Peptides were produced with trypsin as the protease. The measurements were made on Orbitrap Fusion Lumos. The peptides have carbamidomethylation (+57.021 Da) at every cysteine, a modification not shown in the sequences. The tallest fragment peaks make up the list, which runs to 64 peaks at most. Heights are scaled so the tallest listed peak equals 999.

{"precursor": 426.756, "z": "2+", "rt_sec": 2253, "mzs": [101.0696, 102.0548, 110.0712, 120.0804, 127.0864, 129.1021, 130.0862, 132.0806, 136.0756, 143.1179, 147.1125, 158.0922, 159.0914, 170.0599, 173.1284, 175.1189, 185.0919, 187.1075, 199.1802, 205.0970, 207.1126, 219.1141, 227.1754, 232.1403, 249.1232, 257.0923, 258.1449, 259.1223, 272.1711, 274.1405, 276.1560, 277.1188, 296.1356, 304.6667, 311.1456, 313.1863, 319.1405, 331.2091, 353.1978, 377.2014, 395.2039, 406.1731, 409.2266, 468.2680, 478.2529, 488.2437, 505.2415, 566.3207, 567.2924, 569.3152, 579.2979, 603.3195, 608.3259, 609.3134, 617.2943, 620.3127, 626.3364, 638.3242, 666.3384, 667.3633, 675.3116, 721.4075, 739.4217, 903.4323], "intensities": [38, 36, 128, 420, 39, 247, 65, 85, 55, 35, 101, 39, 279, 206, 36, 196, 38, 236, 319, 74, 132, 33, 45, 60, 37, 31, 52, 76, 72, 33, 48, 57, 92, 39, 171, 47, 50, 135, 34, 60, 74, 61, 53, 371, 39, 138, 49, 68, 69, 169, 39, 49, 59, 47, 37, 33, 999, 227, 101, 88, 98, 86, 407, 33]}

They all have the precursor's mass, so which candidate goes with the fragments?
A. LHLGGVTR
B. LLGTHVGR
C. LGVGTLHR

Candidate B.

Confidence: confident, 99%
Ion assignments:
m/z 110.07: immonium H
m/z 158.09: y1-NH3
m/z 175.12: y1
m/z 199.18: a2
m/z 227.18: b2
m/z 232.14: y2
m/z 276.16: y5-H2O^2+
m/z 296.14: internal GTH
m/z 304.67: y6-H2O^2+
m/z 331.21: y3
m/z 395.20: internal GTHV
m/z 468.27: y4
m/z 569.32: y5
m/z 608.33: y6-H2O
m/z 609.31: y6-NH3
m/z 626.34: y6
m/z 721.41: y7-H2O
m/z 739.42: y7